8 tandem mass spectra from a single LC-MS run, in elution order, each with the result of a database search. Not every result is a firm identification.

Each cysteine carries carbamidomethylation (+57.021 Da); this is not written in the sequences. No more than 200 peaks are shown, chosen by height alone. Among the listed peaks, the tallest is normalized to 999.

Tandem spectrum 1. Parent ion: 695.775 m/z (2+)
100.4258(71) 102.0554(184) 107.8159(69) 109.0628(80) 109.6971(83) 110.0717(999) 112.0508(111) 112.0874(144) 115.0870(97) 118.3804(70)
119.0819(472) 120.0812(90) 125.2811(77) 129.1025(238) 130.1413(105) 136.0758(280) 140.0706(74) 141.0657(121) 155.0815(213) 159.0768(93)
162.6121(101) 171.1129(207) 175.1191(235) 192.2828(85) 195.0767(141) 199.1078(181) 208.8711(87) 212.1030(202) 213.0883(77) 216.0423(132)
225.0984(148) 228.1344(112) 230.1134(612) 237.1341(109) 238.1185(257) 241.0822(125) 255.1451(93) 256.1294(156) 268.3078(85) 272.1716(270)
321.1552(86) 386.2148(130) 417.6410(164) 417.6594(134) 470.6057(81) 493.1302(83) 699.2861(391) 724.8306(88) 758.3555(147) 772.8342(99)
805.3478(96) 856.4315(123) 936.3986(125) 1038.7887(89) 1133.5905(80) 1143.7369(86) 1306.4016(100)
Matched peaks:
175.1191 → y1 +R
272.1716 → y2 +P
699.2861 → y5 +PSY[Phospho]
199.1078 → b2 +TP
256.1294 → b3 +G
255.1451 → y2-NH3
936.3986 → y8-H3PO4
238.1185 → b3-H2O
171.1129 → a2
228.1344 → a3
112.0874 → immonium R-NH3
136.0758 → immonium Y
216.0423 → immonium Y(ph)
Matches:
1. TPGTPGT[Phospho]PSY[Phospho]PR, tentative, 40%
2. TPGT[Phospho]PGTPS[Phospho]YPR, speculative, 35%
3. TPGT[Phospho]PGTPSY[Phospho]PR, speculative, 15%
4. TPGT[Phospho]PGT[Phospho]PSYPR, speculative, 5%

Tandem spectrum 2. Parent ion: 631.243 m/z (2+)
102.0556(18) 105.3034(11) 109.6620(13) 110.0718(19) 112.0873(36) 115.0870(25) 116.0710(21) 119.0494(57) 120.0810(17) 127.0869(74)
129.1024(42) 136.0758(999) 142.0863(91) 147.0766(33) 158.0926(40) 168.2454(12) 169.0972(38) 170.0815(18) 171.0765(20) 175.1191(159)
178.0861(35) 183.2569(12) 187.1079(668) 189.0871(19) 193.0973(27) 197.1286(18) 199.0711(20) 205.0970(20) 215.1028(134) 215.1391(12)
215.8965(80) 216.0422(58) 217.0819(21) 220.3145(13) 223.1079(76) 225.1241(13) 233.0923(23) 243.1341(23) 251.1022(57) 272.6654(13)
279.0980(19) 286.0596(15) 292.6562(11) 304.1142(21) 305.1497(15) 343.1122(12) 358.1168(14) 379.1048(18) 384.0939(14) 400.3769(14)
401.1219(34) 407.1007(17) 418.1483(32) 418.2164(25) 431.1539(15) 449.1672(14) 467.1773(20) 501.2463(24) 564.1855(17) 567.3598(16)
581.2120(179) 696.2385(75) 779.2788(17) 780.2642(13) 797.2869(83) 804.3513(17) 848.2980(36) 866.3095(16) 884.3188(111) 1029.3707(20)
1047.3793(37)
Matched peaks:
175.1191 → y1 +R
418.1483 → y2 +Y[Phospho]
581.2120 → y3 +Y
696.2385 → y4 +D
797.2869 → y5 +T
884.3188 → y6 +S
1047.3793 → y7 +Y
215.1028 → b2 +DV
158.0926 → y1-NH3
401.1219 → y2-NH3
564.1855 → y3-NH3
779.2788 → y5-H2O
780.2642 → y5-NH3
866.3095 → y6-H2O
1029.3707 → y7-H2O
187.1079 → a2
171.0765 → int(ST-H2O)
189.0871 → int(ST)
199.0711 → int(TD-H2O)
217.0819 → int(TD)
223.1079 → int(YS-CO)
233.0923 → int(YS-H2O)
251.1022 → int(YS)
279.0980 → int(DY)
304.1142 → int(STD)
379.1048 → int(YY[Phospho]-CO)
407.1007 → int(YY[Phospho])
467.1773 → int(YSTD)
112.0873 → immonium R-NH3
136.0758 → immonium Y
216.0422 → immonium Y(ph)
Matches:
1. DVYSTDYY[Phospho]R, firm, 98%
Theoretical neutral mass: 1260.4700 Da
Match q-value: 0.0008

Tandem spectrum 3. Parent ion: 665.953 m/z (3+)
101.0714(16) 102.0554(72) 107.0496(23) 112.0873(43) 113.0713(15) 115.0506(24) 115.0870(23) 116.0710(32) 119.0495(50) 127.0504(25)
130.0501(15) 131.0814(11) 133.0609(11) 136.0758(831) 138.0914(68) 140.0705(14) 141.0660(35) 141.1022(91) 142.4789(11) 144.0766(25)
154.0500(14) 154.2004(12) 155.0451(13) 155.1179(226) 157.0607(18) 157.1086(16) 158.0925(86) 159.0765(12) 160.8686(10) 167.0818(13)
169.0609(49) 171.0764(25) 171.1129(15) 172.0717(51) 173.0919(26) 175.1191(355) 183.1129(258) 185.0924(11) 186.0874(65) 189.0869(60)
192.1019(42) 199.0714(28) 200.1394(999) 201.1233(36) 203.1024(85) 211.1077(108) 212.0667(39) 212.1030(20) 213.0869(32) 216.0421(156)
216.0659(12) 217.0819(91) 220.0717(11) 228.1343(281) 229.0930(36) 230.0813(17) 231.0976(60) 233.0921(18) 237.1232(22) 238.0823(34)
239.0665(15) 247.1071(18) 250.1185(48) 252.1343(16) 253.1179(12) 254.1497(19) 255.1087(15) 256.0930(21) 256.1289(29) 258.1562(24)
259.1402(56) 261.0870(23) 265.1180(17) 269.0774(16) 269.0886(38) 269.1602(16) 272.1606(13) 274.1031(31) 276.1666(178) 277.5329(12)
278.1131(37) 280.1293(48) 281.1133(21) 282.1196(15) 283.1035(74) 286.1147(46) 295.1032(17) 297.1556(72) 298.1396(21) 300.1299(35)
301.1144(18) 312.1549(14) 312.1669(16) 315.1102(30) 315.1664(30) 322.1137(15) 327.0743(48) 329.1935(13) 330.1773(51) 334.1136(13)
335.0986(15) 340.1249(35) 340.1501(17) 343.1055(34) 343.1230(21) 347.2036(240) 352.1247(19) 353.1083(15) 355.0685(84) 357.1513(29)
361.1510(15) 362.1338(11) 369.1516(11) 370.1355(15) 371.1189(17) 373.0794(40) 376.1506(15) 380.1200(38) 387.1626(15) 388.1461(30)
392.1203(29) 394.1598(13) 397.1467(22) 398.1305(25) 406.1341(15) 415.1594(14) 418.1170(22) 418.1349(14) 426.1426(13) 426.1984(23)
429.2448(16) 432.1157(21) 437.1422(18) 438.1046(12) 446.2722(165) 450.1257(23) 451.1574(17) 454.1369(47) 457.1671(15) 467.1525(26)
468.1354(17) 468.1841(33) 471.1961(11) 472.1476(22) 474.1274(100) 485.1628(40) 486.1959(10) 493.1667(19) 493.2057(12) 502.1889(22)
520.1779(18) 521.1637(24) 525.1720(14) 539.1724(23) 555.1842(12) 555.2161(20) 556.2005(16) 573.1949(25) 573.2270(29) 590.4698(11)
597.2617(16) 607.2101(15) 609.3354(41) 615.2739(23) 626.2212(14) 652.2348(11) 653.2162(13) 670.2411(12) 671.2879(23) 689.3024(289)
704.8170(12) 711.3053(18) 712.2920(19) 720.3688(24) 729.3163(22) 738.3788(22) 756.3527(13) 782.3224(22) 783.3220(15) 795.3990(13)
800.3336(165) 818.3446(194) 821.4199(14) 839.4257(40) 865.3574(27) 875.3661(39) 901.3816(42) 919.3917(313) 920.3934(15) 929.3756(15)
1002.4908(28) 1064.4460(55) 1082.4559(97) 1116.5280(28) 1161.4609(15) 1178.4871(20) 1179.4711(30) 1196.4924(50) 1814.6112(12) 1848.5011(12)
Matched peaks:
175.1191 → y1 +R
276.1666 → y2 +T
347.2036 → y3 +A
446.2722 → y4 +V
689.3024 → y5 +Y[Phospho]
818.3446 → y6 +E
919.3917 → y7 +T
1082.4559 → y8 +Y
1196.4924 → y9 +N
228.1343 → b2 +NL
315.1664 → b3 +S
615.2739 → b6 +EGN
729.3163 → b7 +N
157.1086 → y1-H2O
158.0925 → y1-NH3
258.1562 → y2-H2O
259.1402 → y2-NH3
329.1935 → y3-H2O
330.1773 → y3-NH3
429.2448 → y4-NH3
671.2879 → y5-H2O
800.3336 → y6-H2O
901.3816 → y7-H2O
1064.4460 → y8-H2O
1179.4711 → y9-NH3
211.1077 → b2-NH3
297.1556 → b3-H2O
298.1396 → b3-NH3
426.1984 → b4-H2O
597.2617 → b6-H2O
711.3053 → b7-H2O
712.2920 → b7-NH3
200.1394 → a2
144.0766 → int(GN-CO)
171.1129 → int(VA)
172.0717 → int(GN)
173.0919 → int(AT)
183.1129 → int(LS-H2O)
186.0874 → int(NA)
189.0869 → int(SE-CO)
199.0714 → int(SE-H2O)
201.1233 → int(LS)
203.1024 → int(TE-CO)
213.0869 → int(TE-H2O)
217.0819 → int(SE)
229.0930 → int(NN)
231.0976 → int(TE)
237.1232 → int(YT-CO)
247.1071 → int(YT-H2O)
250.1185 → int(NY-CO)
254.1497 → int(VAT-H2O)
256.0930 → int(SEG-H2O)
265.1180 → int(YT)
272.1606 → int(VAT)
274.1031 → int(SEG)
278.1131 → int(NY)
283.1035 → int(EGN-H2O)
286.1147 → int(GNN)
300.1299 → int(NNA)
301.1144 → int(EGN)
315.1102 → int(Y[Phospho]V-CO)
343.1055 → int(Y[Phospho]V)
355.0685 → int(EY[Phospho]-H2O)
357.1513 → int(GNNA)
373.0794 → int(EY[Phospho])
376.1506 → int(YTE-H2O)
388.1461 → int(SEGN)
394.1598 → int(YTE)
415.1594 → int(EGNN)
454.1369 → int(EY[Phospho]V-H2O)
472.1476 → int(EY[Phospho]V)
474.1274 → int(TEY[Phospho])
573.1949 → int(TEY[Phospho]V)
102.0554 → immonium E
112.0873 → immonium R-NH3
136.0758 → immonium Y
216.0421 → immonium Y(ph)
920.3934 → y7 iso1
Matches:
1. NLSEGNNANYTEY[Phospho]VATR, firm, 99%
Theoretical neutral mass: 1994.8371 Da
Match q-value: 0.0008

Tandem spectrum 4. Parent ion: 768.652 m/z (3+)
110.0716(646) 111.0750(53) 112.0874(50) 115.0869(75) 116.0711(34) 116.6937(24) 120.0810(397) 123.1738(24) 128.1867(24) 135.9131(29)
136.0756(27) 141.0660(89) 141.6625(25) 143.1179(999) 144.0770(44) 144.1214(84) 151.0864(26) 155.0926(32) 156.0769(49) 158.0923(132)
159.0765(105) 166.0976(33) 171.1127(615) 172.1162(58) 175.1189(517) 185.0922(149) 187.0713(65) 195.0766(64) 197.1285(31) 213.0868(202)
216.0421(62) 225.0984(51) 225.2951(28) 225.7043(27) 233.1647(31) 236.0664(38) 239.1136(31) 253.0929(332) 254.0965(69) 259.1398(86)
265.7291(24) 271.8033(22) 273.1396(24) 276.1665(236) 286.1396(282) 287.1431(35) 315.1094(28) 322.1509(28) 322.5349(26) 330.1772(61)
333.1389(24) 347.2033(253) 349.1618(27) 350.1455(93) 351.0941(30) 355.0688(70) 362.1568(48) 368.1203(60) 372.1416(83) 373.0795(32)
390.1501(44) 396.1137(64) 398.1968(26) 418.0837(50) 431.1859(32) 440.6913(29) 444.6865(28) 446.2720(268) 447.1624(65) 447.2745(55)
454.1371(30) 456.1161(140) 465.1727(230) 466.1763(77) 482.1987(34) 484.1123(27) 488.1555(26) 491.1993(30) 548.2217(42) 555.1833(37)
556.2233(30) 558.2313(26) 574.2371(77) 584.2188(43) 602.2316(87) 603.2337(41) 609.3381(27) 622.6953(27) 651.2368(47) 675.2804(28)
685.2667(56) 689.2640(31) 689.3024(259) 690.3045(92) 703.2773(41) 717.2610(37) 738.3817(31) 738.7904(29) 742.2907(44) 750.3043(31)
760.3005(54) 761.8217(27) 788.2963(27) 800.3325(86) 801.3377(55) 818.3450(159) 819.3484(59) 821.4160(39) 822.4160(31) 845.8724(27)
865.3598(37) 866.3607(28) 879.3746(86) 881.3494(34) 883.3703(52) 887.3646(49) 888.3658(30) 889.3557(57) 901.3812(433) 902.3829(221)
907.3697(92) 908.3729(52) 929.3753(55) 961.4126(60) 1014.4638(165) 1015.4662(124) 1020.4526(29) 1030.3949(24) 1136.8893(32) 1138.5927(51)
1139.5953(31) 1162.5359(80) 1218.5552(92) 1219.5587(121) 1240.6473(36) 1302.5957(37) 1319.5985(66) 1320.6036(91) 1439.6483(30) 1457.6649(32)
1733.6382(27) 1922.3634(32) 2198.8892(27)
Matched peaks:
175.1189 → y1 +R
276.1665 → y2 +T
347.2033 → y3 +A
446.2720 → y4 +V
689.3024 → y5 +Y[Phospho]
818.3450 → y6 +E
171.1127 → b2 +VA
286.1396 → b3 +D
750.3043 → b7
887.3646 → b8 +H
158.0923 → y1-NH3
259.1398 → y2-NH3
330.1772 → y3-NH3
800.3325 → y6-H2O
901.3812 → y7-H3PO4
1014.4638 → y8-H3PO4
1218.5552 → y10-H3PO4
1319.5985 → y11-H3PO4
143.1179 → a2
141.0660 → int(TG-H2O)
159.0765 → int(TG)
185.0922 → int(DP-CO)
187.0713 → int(AD)
213.0868 → int(DP)
225.0984 → int(DH-CO)
239.1136 → int(HT)
253.0929 → int(DH)
350.1455 → int(PDH)
355.0688 → int(EY[Phospho]-H2O)
368.1203 → int(DHD)
373.0795 → int(EY[Phospho])
390.1501 → int(HDH)
465.1727 → int(DPDH)
491.1993 → int(HDHT)
602.2316 → int(PDHDH)
703.2773 → int(PDHDHT)
110.0716 → immonium H
112.0874 → immonium R-NH3
120.0810 → immonium F
136.0756 → immonium Y
216.0421 → immonium Y(ph)
111.0750 → immonium H iso1
144.1214 → a2 iso1
172.1162 → b2 iso1
254.0965 → int(DH) iso1
287.1431 → b3 iso1
447.2745 → y4 iso1
466.1763 → int(DPDH) iso1
603.2337 → int(PDHDH) iso1
690.3045 → y5 iso1
801.3377 → y6-H2O iso1
819.3484 → y6 iso1
888.3658 → b8 iso1
902.3829 → y7-H3PO4 iso1
1015.4662 → y8-H3PO4 iso1
1219.5587 → y10-H3PO4 iso1
1320.6036 → y11-H3PO4 iso1
Matches:
1. VADPDHDHTGFLT[Phospho]EY[Phospho]VATR, firm, 99%
Theoretical neutral mass: 2302.9297 Da

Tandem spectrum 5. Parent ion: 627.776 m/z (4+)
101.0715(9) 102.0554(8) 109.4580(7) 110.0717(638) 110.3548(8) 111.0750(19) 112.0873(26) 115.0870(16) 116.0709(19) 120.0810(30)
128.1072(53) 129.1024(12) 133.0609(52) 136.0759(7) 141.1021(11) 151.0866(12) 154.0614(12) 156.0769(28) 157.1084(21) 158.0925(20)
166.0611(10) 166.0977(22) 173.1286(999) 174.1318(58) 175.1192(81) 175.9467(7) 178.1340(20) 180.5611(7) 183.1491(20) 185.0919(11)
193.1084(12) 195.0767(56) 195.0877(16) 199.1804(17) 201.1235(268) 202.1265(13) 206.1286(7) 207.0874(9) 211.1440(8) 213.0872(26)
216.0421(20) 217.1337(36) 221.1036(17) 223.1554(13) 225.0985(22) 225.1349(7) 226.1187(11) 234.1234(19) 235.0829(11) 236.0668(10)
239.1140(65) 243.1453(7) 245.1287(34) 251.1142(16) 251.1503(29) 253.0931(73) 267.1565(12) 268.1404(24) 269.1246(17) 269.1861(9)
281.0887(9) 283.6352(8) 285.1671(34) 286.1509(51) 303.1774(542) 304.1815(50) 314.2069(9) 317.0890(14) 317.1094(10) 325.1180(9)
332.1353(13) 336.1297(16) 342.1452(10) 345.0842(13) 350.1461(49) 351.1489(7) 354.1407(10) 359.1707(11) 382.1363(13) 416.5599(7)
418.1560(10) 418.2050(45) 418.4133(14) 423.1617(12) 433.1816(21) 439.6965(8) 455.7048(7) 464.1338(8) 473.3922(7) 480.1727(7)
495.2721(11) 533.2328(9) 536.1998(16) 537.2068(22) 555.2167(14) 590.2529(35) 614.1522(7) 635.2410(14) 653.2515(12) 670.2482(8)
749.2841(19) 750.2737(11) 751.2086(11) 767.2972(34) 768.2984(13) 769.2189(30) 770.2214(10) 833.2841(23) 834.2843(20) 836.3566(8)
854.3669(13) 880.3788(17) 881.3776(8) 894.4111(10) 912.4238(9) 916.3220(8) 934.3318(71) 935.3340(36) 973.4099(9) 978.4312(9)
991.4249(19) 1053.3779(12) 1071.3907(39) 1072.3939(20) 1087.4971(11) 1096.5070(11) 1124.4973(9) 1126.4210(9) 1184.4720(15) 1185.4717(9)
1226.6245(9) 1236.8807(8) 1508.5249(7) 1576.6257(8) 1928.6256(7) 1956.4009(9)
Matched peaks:
175.1192 → y1 +R
303.1774 → y2 +Q
418.2050 → y3 +D
533.2328 → y4 +D
590.2529 → y5 +G
833.2841 → y6 +Y[Phospho]
934.3318 → y7 +T
1071.3907 → y8 +H
536.1998 → y8++
1184.4720 → y9 +L
201.1235 → b2 +SL
314.2069 → b3 +L
157.1084 → y1-H2O
158.0925 → y1-NH3
285.1671 → y2-H2O
286.1509 → y2-NH3
916.3220 → y7-H2O
1053.3779 → y8-H2O
173.1286 → a2
183.1491 → int(LP-CO)
185.0919 → int(PD-CO)
211.1440 → int(LP)
213.0872 → int(PD)
217.1337 → int(PF-CO)
221.1036 → int(HT-H2O)
223.1554 → int(LH-CO)
225.0985 → int(DH-CO)
239.1140 → int(HT)
245.1287 → int(PF)
251.1503 → int(LH)
253.0931 → int(DH)
317.0890 → int(TY[Phospho]-CO)
317.1094 → int(SDN)
336.1297 → int(DHT-H2O)
345.0842 → int(TY[Phospho])
350.1461 → int(PDH)
354.1407 → int(DHT)
359.1707 → int(NPF)
418.1560 → int(TSDN)
495.2721 → int(PFLH)
653.2515 → int(PDHTSD)
101.0715 → immonium Q
110.0717 → immonium H
112.0873 → immonium R-NH3
120.0810 → immonium F
136.0759 → immonium Y
216.0421 → immonium Y(ph)
111.0750 → immonium H iso1
174.1318 → a2 iso1
202.1265 → b2 iso1
304.1815 → y2 iso1
351.1489 → int(PDH) iso1
834.2843 → y6 iso1
935.3340 → y7 iso1
1072.3939 → y8 iso1
1185.4717 → y9 iso1
Matches:
1. SLLPDHTSDNPFLHTY[Phospho]GDDQR, good, 90%
Theoretical neutral mass: 2507.0754 Da
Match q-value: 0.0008

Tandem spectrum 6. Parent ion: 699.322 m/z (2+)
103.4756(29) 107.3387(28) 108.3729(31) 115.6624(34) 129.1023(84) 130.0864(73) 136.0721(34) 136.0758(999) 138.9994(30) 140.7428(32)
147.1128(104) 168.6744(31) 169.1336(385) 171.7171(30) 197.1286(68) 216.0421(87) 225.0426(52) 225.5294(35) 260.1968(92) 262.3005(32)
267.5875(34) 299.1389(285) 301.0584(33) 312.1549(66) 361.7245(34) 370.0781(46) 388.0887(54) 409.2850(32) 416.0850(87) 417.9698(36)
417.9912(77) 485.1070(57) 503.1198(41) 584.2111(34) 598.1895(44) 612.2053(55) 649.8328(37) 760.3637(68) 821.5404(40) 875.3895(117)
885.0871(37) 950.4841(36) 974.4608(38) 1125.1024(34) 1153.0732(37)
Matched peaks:
147.1128 → y1 +K
260.1968 → y2 +L
760.3637 → y6
875.3895 → y7 +D
974.4608 → y8 +V
129.1023 → y1-H2O
130.0864 → y1-NH3
299.1389 → a2
169.1336 → int(PV-CO)
197.1286 → int(PV)
301.0584 → int(GY[Phospho])
312.1549 → int(PVD)
370.0781 → int(GY[Phospho]S-H2O)
388.0887 → int(GY[Phospho]S)
416.0850 → int(DGY[Phospho])
503.1198 → int(DGY[Phospho]S)
612.2053 → int(PVDGY[Phospho])
136.0758 → immonium Y
216.0421 → immonium Y(ph)
Matches:
1. YYPVDGY[Phospho]SLLK, firm, 98%
Theoretical neutral mass: 1396.6316 Da
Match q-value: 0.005

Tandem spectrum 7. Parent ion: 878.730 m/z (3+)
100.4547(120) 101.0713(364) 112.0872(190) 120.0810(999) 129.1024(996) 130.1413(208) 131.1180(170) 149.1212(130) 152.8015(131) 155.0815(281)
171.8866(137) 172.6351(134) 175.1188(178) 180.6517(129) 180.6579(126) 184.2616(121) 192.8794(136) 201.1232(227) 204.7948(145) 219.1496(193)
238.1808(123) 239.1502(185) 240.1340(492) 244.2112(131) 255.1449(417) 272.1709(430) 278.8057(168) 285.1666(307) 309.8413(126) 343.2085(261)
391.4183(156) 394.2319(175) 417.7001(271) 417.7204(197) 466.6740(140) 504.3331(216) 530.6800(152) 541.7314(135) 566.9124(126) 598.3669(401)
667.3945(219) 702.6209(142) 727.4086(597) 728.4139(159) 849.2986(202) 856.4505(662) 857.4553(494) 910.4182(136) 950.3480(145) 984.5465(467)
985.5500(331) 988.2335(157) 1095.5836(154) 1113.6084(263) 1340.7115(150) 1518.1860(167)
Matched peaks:
175.1188 → y1 +R
272.1709 → y2 +P
343.2085 → y3 +A
598.3669 → y6 +AAL
727.4086 → y7 +E
856.4505 → y8 +E
984.5465 → y9 +K
1340.7115 → y12 +DLQ
285.1666 → b2 +RQ
255.1449 → y2-NH3
1095.5836 → y10-NH3
849.2986 → b6-H3PO4
950.3480 → b7-H3PO4
394.2319 → a3
101.0713 → immonium Q
112.0872 → immonium R-NH3
120.0810 → immonium F
728.4139 → y7 iso1
857.4553 → y8 iso1
985.5500 → y9 iso1
Matches:
1. RQHS[Phospho]Y[Phospho]DTFVDLQKEEAALAPR, fair, 80%
2. RQHSY[Phospho]DT[Phospho]FVDLQKEEAALAPR, speculative, 15%

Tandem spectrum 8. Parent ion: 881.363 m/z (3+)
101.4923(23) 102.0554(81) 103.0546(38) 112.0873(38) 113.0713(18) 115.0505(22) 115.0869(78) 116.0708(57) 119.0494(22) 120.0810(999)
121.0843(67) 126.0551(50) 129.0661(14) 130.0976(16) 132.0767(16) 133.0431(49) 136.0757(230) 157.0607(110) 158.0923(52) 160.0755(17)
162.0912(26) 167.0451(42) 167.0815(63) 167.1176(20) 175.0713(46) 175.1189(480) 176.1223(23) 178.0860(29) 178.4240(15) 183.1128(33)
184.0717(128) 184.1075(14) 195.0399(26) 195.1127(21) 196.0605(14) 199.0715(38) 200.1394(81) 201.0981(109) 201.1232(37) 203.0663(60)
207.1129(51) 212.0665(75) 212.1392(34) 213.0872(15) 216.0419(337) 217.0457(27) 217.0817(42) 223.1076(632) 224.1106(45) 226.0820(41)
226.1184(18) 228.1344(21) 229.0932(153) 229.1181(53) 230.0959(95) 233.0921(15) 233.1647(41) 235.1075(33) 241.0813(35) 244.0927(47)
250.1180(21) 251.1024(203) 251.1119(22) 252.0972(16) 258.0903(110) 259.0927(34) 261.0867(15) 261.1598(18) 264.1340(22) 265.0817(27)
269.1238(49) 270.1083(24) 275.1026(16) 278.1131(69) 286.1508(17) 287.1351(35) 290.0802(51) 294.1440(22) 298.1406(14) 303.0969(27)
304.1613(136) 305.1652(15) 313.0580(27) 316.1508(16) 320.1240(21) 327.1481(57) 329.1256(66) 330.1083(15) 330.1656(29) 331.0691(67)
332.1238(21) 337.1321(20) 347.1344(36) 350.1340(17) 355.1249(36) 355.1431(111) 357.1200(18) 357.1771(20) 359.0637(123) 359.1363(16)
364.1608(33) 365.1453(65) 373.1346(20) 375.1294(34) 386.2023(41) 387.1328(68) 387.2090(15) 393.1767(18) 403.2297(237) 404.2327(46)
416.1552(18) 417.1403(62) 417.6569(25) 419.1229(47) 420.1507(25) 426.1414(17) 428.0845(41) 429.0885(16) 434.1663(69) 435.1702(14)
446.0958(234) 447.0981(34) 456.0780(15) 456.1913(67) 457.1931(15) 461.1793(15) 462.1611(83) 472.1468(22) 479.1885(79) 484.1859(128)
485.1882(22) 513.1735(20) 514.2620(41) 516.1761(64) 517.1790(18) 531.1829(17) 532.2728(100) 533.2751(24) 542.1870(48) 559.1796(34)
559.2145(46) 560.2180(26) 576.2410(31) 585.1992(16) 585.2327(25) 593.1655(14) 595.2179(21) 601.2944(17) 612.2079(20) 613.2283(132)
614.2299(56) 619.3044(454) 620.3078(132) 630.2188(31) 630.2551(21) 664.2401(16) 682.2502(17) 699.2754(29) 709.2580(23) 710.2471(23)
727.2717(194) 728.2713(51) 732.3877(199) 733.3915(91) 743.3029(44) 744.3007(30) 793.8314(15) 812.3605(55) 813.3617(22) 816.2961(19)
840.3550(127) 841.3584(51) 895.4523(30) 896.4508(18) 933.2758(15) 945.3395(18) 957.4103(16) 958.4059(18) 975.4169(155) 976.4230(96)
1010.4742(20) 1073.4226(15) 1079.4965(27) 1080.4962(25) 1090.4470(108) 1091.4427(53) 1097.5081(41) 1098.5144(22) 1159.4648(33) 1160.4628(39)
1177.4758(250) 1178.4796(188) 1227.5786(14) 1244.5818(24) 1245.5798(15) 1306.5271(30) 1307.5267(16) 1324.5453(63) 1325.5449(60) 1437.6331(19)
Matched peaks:
175.1189 → y1 +R
304.1613 → y2 +E
403.2297 → y3 +V
532.2728 → y4 +E
619.3044 → y5 +S
732.3877 → y6 +I
975.4169 → y7 +Y[Phospho]
1090.4470 → y8 +D
1177.4758 → y9 +S
1324.5453 → y10 +F
1437.6331 → y11 +L
251.1024 → b2 +SY
365.1453 → b3 +N
479.1885 → b4 +N
576.2410 → b5 +P
158.0923 → y1-NH3
286.1508 → y2-H2O
287.1351 → y2-NH3
386.2023 → y3-NH3
514.2620 → y4-H2O
601.2944 → y5-H2O
957.4103 → y7-H2O
1073.4226 → y8-NH3
1159.4648 → y9-H2O
1306.5271 → y10-H2O
233.0921 → b2-H2O
347.1344 → b3-H2O
461.1793 → b4-H2O
462.1611 → b4-NH3
559.2145 → b5-NH3
816.2961 → b7-NH3
945.3395 → b8-NH3
223.1076 → a2
167.1176 → int(PP-CO)
175.0713 → int(SD-CO)
183.1128 → int(IS-H2O)
195.1127 → int(PP)
199.0715 → int(SE-H2O)
200.1394 → int(NL-CO)
201.0981 → int(NN-CO)
201.1232 → int(IS)
203.0663 → int(SD)
207.1129 → int(FS-CO)
217.0817 → int(SE)
226.0820 → int(EN-H2O)
228.1344 → int(NL)
229.0932 → int(NN)
229.1181 → int(EV)
230.0959 → int(PC-CO)
233.1647 → int(LF-CO)
235.1075 → int(FS)
241.0813 → int(EE-H2O)
244.0927 → int(EN)
250.1180 → int(YN-CO)
258.0903 → int(PC)
259.0927 → int(EE)
261.1598 → int(LF)
278.1131 → int(YN)
290.0802 → int(CE)
298.1406 → int(SEV-H2O)
316.1508 → int(SEV)
329.1256 → int(Y[Phospho]I-CO)
330.1656 → int(ISE)
331.0691 → int(DY[Phospho]-CO)
332.1238 → int(FSD-H2O)
350.1340 → int(FSD)
355.1249 → int(EEN-H2O)
355.1431 → int(PPC)
357.1200 → int(Y[Phospho]I)
357.1771 → int(ENL)
359.0637 → int(DY[Phospho])
373.1346 → int(EEN)
387.1328 → int(PCE)
419.1229 → int(CEE)
428.0845 → int(SDY[Phospho]-H2O)
446.0958 → int(SDY[Phospho])
472.1468 → int(DY[Phospho]I)
484.1859 → int(PPCE)
516.1761 → int(PCEE)
559.1796 → int(SDY[Phospho]I)
593.1655 → int(FSDY[Phospho])
613.2283 → int(PPCEE)
630.2188 → int(PCEEN)
727.2717 → int(PPCEEN)
743.3029 → int(PCEENL)
102.0554 → immonium E
112.0873 → immonium R-NH3
120.0810 → immonium F
133.0431 → immonium C(cam)
136.0757 → immonium Y
216.0419 → immonium Y(ph)
121.0843 → immonium F iso1
176.1223 → y1 iso1
217.0457 → immonium Y(ph) iso1
224.1106 → a2 iso1
305.1652 → y2 iso1
387.2090 → y3-NH3 iso1
404.2327 → y3 iso1
429.0885 → int(SDY[Phospho]-H2O) iso1
447.0981 → int(SDY[Phospho]) iso1
485.1882 → int(PPCE) iso1
517.1790 → int(PCEE) iso1
533.2751 → y4 iso1
560.2180 → b5-NH3 iso1
614.2299 → int(PPCEE) iso1
620.3078 → y5 iso1
728.2713 → int(PPCEEN) iso1
733.3915 → y6 iso1
744.3007 → int(PCEENL) iso1
958.4059 → y7-H2O iso1
976.4230 → y7 iso1
1091.4427 → y8 iso1
1160.4628 → y9-H2O iso1
1178.4796 → y9 iso1
1307.5267 → y10-H2O iso1
1325.5449 → y10 iso1
Matches:
1. SYNNPPCEENLFSDY[Phospho]ISEVER, firm, 99%
Theoretical neutral mass: 2641.0680 Da

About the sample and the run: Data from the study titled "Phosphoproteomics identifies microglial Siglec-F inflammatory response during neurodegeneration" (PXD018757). Sample: Mus musculus. Phosphoproteomics of mouse models of neurodegeneration (CK-p25, 5XFAD, Tau P301S) in hippocampus and cortex, compared with wild-type or control mice. TMT-multiplexed peptides were enriched for phosphotyrosine, MAPK/CDK substrate motifs or global phosphopeptides. Urea lysis, trypsin digestion, TMT 6/10-plex labelling, pTyr IP plus IMAC, pSer/pThr motif IP, high-pH fractionation, Fe-NTA; nanoLC-MS/MS on Q Exactive Plus/HF-X Orbitrap, HCD. For digestion, trypsin was used. Precursors were fragmented using HCD.